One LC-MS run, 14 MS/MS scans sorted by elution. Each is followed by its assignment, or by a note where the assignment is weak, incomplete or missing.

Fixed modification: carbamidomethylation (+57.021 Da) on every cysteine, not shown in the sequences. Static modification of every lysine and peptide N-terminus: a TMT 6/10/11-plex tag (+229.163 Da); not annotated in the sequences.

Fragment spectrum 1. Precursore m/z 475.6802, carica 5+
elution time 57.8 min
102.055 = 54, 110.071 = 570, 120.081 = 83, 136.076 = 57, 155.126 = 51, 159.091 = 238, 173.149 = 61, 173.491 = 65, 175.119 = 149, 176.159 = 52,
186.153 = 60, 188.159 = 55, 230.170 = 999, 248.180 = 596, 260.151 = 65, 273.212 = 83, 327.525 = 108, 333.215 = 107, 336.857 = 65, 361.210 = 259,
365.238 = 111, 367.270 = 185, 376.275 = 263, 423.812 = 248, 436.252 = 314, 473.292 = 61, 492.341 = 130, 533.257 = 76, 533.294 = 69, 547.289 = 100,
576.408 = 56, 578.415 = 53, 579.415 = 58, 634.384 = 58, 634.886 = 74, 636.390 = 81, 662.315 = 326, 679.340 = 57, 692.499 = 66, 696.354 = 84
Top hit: MWDQEKDHLKK (confidence 99%)
Calculated monoisotopic mass: 2373.3650 Da; Cleavages seen: 7 of 10; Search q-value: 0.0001; Order not fixed by the main ion series: Q4-D7
Fragment assignments:
102.055  imm(E)
110.071  imm(H)
159.091  imm(W)
230.170  whole tag
333.215  a1
361.210  b1
367.270  y2 2+
376.275  y1
423.812  y3 2+
473.292  KD internal
492.341  y4 2+
547.289  b2
662.315  b3
696.354  b7 2+

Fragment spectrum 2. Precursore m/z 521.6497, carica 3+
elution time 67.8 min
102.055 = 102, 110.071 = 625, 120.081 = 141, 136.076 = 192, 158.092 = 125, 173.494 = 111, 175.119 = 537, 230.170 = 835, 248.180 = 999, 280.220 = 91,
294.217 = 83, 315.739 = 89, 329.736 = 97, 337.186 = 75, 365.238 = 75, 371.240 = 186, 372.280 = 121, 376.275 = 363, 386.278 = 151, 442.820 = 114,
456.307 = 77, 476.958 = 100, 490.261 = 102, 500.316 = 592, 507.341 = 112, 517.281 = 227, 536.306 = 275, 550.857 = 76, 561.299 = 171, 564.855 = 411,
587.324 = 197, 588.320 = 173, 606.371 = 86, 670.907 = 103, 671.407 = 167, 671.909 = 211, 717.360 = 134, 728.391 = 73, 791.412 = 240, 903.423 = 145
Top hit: KAILEDM[Oxidation]LR (confidence 99%)
Calculated monoisotopic mass: 1561.9267 Da; Cleavages seen: 7 of 8; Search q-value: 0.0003; Order not fixed by the main ion series: M7-L8
Fragment assignments:
102.055  imm(E)
158.092  y1-NH3
175.119  y1
230.170  whole tag
294.217  b1 2+
329.736  b2 2+
371.240  y3-CH4SO
386.278  b3 2+
442.820  b4 2+
500.316  parent-CH4SO 3+
507.341  b5 2+
564.855  b6 2+
728.391  y6-CH4SO

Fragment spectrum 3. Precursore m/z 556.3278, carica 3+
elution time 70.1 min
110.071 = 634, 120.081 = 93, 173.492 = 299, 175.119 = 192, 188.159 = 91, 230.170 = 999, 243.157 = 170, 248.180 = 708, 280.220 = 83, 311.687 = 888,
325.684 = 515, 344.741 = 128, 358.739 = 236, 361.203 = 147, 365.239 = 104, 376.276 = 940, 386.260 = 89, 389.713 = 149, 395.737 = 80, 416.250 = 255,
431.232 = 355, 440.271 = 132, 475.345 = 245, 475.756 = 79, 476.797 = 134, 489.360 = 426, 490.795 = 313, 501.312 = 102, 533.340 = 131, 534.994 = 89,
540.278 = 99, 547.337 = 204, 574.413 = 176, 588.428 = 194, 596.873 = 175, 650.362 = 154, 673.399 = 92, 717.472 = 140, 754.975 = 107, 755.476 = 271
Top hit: WPHAGTAEVIK (confidence 99%)
Calculated monoisotopic mass: 1665.9608 Da; Cleavages seen: 8 of 10; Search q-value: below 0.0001; Order not fixed by the main ion series: P2-H3, T6-A7
Fragment assignments:
110.071  imm(H)
230.170  whole tag
325.684  b3 2+
361.203  b4 2+
376.276  y1
389.713  b5 2+
416.250  b1
431.232  b6-H2O 2+
475.756  b7 2+
489.360  y2
540.278  b8 2+
588.428  y3
650.362  b3
717.472  y4

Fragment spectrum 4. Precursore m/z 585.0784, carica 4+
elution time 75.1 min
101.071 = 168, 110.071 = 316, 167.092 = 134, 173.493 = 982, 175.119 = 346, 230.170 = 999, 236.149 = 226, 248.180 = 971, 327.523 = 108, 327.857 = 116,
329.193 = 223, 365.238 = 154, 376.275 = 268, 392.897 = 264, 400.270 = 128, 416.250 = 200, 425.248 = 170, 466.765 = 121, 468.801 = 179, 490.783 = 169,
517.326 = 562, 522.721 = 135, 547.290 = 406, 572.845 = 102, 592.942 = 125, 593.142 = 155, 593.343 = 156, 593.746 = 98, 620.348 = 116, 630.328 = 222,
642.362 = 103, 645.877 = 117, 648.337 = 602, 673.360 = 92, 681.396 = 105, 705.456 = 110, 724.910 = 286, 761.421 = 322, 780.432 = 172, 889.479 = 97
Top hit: WMTIQSAEQPHKIPGR (confidence 99%)
Calculated monoisotopic mass: 2336.2829 Da; Cleavages seen: 12 of 15; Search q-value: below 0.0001; Order not fixed by the main ion series: E8-Q9, K12-I13, P14-G15
Fragment assignments:
101.071  imm(Q)
110.071  imm(H)
175.119  y1
230.170  whole tag
329.193  y3
400.270  y5 2+
416.250  b1
425.248  y4-NH3
468.801  y6 2+
517.326  y7 2+
547.290  b2
572.845  y8-NH3 2+
620.348  a3
630.328  b3-H2O
645.877  y9 2+
648.337  b3
681.396  y10 2+
705.456  PHKI internal
724.910  y11 2+
761.421  b4
780.432  y12-NH3 2+
889.479  b5

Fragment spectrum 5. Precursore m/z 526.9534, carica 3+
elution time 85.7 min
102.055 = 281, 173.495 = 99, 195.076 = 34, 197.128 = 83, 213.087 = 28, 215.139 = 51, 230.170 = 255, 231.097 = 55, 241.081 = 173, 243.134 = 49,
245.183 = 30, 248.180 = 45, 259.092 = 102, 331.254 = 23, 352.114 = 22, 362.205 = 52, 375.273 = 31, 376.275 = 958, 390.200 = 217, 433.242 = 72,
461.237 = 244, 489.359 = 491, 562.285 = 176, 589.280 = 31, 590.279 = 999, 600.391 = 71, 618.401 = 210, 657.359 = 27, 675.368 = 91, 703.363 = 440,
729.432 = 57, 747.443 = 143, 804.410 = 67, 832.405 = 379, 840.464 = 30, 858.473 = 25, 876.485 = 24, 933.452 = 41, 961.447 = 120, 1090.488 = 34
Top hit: CAELEEELK (confidence 99%)
Calculated monoisotopic mass: 1577.8377 Da; Cleavages seen: 8 of 8; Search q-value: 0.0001; Order not fixed by the main ion series: none
Fragment assignments:
102.055  imm(E)
215.139  EL-CO internal
230.170  whole tag
231.097  EE-CO internal
241.081  EE-H2O internal
243.134  EL internal
245.183  y2 2+
259.092  EE internal
362.205  a1
376.275  y1
390.200  b1
433.242  a2
461.237  b2
489.359  y2
562.285  a3
590.279  b3
600.391  y3-H2O
618.401  y3
675.368  a4
703.363  b4
729.432  y4-H2O
747.443  y4
804.410  a5
832.405  b5
858.473  y5-H2O
876.485  y5
933.452  a6
961.447  b6
1090.488  b7

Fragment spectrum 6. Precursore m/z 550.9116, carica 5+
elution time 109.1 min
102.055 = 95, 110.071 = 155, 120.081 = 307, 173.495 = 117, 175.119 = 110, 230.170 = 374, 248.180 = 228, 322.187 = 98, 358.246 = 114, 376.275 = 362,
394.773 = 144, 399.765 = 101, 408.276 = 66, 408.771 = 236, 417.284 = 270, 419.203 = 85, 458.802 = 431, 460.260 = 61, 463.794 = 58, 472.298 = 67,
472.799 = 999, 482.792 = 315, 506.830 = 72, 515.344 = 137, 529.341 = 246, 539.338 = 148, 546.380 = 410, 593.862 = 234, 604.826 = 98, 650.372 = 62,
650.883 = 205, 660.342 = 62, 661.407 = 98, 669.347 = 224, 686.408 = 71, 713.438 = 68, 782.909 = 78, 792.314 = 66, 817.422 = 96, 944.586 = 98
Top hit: KAGTQIENIEEDFRDGLK (confidence 99%)
Calculated monoisotopic mass: 2749.5219 Da; Cleavages seen: 12 of 17; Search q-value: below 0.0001; Order not fixed by the main ion series: K1-G3, E11-D12, F13-R14, G16-L17
Fragment assignments:
102.055  imm(E)
120.081  imm(F)
230.170  whole tag
358.246  b3 2+
376.275  y1
399.765  b4-H2O 2+
408.771  b4 2+
419.203  DFR internal
463.794  b5-H2O 2+
472.799  b5 2+
482.792  y6 2+
529.341  b6 2+
546.380  y3
593.862  b7 2+
604.826  y8 2+
650.883  b8 2+
660.342  y9-H2O 2+
661.407  y4
669.347  y9 2+
782.909  y11 2+
944.586  b5

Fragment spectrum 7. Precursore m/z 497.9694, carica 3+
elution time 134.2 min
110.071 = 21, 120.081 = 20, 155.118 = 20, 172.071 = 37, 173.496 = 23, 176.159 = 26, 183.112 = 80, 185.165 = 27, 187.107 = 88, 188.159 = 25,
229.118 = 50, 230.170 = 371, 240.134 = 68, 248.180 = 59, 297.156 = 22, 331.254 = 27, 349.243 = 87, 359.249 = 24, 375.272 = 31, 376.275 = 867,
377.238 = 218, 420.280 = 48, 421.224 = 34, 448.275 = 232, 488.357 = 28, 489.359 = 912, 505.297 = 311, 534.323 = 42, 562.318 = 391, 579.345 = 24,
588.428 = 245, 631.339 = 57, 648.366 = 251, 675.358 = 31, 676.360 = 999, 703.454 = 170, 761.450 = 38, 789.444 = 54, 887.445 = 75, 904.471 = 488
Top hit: FAGGNLDVLK (confidence 99%)
Calculated monoisotopic mass: 1490.8863 Da; Cleavages seen: 9 of 9; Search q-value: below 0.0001; Order not fixed by the main ion series: none
Fragment assignments:
120.081  imm(F)
172.071  GN internal
229.118  LD internal
230.170  whole tag
349.243  a1
359.249  y1-NH3
376.275  y1
377.238  b1
420.280  a2
448.275  b2
489.359  y2
505.297  b3
534.323  a4
562.318  b4
588.428  y3
648.366  a5
676.360  b5
703.454  y4
761.450  a6
789.444  b6
887.445  b7-NH3
904.471  b7

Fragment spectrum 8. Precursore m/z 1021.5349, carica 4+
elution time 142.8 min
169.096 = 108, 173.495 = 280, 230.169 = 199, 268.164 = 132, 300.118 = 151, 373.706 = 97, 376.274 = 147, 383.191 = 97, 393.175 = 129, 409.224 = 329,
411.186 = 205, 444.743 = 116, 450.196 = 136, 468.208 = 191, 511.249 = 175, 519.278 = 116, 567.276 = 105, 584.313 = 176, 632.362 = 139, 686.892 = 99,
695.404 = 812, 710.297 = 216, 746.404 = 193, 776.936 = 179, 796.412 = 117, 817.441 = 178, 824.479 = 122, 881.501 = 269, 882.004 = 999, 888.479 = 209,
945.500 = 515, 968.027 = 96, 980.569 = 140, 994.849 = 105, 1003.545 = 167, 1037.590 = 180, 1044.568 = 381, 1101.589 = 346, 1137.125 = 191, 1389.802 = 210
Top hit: AM[Oxidation]AINAAGVGPPSEPSDPAVAGDPIYPPGPPSRPEVK (confidence 90%)
Calculated monoisotopic mass: 4082.1189 Da; Cleavages seen: 15 of 36; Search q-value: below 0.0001; Order not fixed by the main ion series: A1-A3, P11-D17, P18-V20, G22-D23, P24-I25, P27-V36
Fragment assignments:
169.096  PA internal
230.169  whole tag
268.164  PAV internal
300.118  PSD internal
376.274  y1
383.191  DPAV internal
411.186  PPSE internal
468.208  PSDPA internal
511.249  PAVAGD internal
519.278  b3
567.276  PSDPAV internal
632.362  b4
686.892  y11-NH3 2+
695.404  y11 2+
746.404  b5
776.936  y12 2+
817.441  b6
824.479  y13-H2O 2+
881.501  b8-CH4SO
882.004  y14 2+
888.479  b7
945.500  b8
968.027  y16 2+
980.569  b9-CH4SO
994.849  y27 3+
1003.545  y17 2+
1037.590  b10-CH4SO
1044.568  b9
1101.589  b10
1137.125  y20 2+
1389.802  y11

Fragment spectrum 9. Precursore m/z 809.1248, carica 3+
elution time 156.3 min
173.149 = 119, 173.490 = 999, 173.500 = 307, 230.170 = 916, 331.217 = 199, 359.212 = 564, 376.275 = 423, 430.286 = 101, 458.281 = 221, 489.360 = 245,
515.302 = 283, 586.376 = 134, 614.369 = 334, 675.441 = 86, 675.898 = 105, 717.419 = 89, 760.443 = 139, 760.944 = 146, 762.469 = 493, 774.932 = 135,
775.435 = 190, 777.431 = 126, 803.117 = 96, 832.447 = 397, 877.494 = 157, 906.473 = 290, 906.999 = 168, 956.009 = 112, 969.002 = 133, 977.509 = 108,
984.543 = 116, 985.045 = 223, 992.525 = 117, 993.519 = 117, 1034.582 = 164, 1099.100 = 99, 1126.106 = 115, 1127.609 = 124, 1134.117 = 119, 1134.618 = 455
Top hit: EVGVYEAVKDDSWLK (confidence 99%)
Calculated monoisotopic mass: 2424.3509 Da; Cleavages seen: 13 of 14; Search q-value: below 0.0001; Order not fixed by the main ion series: V8-K9
Fragment assignments:
230.170  whole tag
331.217  a1
359.212  b1
376.275  y1
430.286  a2
458.281  b2
489.360  y2
515.302  b3
586.376  a4
614.369  b4
675.441  y3
717.419  b9 2+
760.443  y9 2+
760.944  y9 2+ iso1
762.469  y4
774.932  b10 2+
775.435  b10 2+ iso1
777.431  b5
803.117  parent-H2O 3+
832.447  b11 2+
877.494  y5
906.473  b6
969.002  b13 2+
977.509  b7
984.543  y13 2+
985.045  y13 2+ iso1
992.525  y6
993.519  y6 iso1

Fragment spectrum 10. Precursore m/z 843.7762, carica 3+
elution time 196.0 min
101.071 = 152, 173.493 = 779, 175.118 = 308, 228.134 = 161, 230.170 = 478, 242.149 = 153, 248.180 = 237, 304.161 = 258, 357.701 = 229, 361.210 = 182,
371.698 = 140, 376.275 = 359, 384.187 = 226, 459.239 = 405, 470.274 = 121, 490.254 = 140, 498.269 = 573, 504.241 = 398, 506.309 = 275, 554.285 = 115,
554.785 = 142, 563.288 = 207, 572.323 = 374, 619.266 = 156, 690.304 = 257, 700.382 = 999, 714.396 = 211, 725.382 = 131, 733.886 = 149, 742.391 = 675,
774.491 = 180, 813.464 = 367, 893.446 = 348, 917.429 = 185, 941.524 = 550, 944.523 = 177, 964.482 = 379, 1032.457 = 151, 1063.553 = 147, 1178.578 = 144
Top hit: MHPFPGTQLLDVAGGTGDIAFR (confidence 90%)
Calculated monoisotopic mass: 2528.3049 Da; Cleavages seen: 10 of 21; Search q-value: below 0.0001; Order not fixed by the main ion series: P3-F4, P5-Q8, G14-D18, I19-F21
Fragment assignments:
101.071  imm(Q)
175.118  y1
228.134  VAG internal
230.170  whole tag
361.210  b1
371.698  b4 2+
384.187  PGTQ internal
470.274  a2
490.254  b7-H2O 2+
498.269  b2
506.309  y4
554.285  b8-H2O 2+
554.785  b8-H2O 2+ iso1
563.288  b8 2+
714.396  a4
733.886  b11 2+
742.391  b4
893.446  y9
964.482  y10
1063.553  y11
1178.578  y12
Probably mixed in: NDLQLQVQAEQDNLADAEER, charge 3, m/z 843.42; its peaks: y2 304.161, b2 459.239, y4 504.241, b3 572.323, y5 619.266, y6 690.304, b4 700.382, b5 813.464, y8 917.429, b6 941.524, y9 1032.457

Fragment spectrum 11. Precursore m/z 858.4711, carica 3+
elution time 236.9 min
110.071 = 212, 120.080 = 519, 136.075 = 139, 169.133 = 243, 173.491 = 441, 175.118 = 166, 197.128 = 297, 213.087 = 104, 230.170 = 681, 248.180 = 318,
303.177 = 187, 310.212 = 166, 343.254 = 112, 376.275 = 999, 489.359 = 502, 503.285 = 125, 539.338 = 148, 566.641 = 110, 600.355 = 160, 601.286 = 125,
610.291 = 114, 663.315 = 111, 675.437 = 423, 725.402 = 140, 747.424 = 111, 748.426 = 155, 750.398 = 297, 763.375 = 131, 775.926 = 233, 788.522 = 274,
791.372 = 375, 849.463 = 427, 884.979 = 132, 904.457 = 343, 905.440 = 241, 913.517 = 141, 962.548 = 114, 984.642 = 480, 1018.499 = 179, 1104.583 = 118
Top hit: LCCQLNNSELGAPVLWLK (confidence 99%)
Calculated monoisotopic mass: 2572.3911 Da; Cleavages seen: 11 of 17; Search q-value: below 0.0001; Order not fixed by the main ion series: N7-A12, P13-V14
Fragment assignments:
230.170  whole tag
310.212  PVL internal
343.254  b1
376.275  y1
489.359  y2
503.285  b2
663.315  b3
675.437  y3
763.375  a4
788.522  y4
791.372  b4
904.457  b5
984.642  y6
1018.499  b6

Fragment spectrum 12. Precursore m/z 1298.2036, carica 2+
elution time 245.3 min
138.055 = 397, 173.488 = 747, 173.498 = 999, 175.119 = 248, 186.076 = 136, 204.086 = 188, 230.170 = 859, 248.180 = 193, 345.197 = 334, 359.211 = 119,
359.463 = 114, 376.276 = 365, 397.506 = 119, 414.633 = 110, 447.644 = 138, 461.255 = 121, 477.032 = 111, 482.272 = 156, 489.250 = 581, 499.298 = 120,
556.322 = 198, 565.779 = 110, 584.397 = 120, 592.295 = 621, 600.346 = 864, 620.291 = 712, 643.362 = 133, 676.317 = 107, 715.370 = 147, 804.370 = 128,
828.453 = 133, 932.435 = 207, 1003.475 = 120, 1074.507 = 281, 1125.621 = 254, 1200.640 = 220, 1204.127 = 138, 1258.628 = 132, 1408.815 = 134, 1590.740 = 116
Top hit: DSGMPSGAAAIAVLPVTLDTPLNR (confidence 99%)
Calculated monoisotopic mass: 2594.3941 Da; Cleavages seen: 15 of 23; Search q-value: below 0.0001; Order not fixed by the main ion series: S2-G3, P5-S6, G7-A8, V13-L14, P15-T17, P21-N23
Fragment assignments:
175.119  y1
230.170  whole tag
345.197  b1
461.255  a3
482.272  y4-NH3
489.250  b3
499.298  y4
592.295  a4
600.346  y5
620.291  b4
715.370  y6
804.370  b6
828.453  y7
932.435  b8
1003.475  b9
1074.507  b10
1125.621  y10
1258.628  b12
1408.815  y13

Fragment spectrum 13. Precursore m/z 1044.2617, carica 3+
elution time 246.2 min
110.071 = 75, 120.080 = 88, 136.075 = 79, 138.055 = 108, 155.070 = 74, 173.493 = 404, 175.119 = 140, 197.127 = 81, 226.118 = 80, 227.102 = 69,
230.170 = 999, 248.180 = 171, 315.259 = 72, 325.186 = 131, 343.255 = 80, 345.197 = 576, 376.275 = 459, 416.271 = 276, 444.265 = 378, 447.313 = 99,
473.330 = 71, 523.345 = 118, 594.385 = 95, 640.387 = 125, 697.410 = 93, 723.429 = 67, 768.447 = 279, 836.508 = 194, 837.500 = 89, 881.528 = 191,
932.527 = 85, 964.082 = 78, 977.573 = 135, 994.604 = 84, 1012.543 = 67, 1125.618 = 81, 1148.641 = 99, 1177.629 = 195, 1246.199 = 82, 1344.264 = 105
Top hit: DVPVGAIICITVEKPEDIEAFK (confidence 99%)
Calculated monoisotopic mass: 3129.7604 Da; Cleavages seen: 14 of 21; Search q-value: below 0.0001; Order not fixed by the main ion series: P3-V4, C9-I10, T11-K14, P15-D17
Fragment assignments:
120.080  imm(F)
197.127  VP internal
227.102  PE internal
230.170  whole tag
325.186  PVGA internal
345.197  b1
376.275  y1
416.271  a2
444.265  b2
523.345  y2
594.385  y3
640.387  b4
697.410  b5
723.429  y4
768.447  b6
836.508  y5
881.528  b7
932.527  y12 2+
977.573  b14 2+
994.604  b8
1125.618  y15 2+
1177.629  y8
1246.199  y18 2+
1344.264  y20 2+

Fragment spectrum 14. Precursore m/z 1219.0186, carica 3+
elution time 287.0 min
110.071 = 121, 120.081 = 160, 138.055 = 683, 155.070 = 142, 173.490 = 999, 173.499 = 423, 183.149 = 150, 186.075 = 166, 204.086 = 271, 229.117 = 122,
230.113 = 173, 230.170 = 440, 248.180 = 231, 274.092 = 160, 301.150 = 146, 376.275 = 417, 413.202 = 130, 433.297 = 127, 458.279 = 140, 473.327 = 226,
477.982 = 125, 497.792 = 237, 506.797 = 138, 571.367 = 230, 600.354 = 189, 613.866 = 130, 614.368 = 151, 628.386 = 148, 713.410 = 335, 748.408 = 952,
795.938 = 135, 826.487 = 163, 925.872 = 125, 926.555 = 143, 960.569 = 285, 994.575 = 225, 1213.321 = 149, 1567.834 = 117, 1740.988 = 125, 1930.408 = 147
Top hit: DLLGPTVSLTQAAFTPIPVDTSQIVLPPHLER (confidence 60%); else something else (confidence 40%)
Fragment assignments:
110.071  imm(H)
120.081  imm(F)
230.170  whole tag
301.150  TQA internal
413.202  PVDT internal
458.279  b2
571.367  b3
628.386  b4
748.408  y6
826.487  b6
960.569  y8
994.575  b8-H2O
1213.321  parent-NH3 3+
1740.988  b31 2+

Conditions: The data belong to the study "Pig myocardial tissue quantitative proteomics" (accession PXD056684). Sample from Sus scrofa domesticus. Myocardial proteins were digested with trypsin on 30K filters and labelled with TMT10plex. Peptides were separated on a 50 cm C18 nano-column with a 300 min gradient and analysed on an Orbitrap Fusion by DDA with HCD fragmentation. Experimental condition: strain: Large White; material: myocardial tissue. The digestion used trypsin. MS2 spectra: HCD, acquired on Orbitrap Fusion.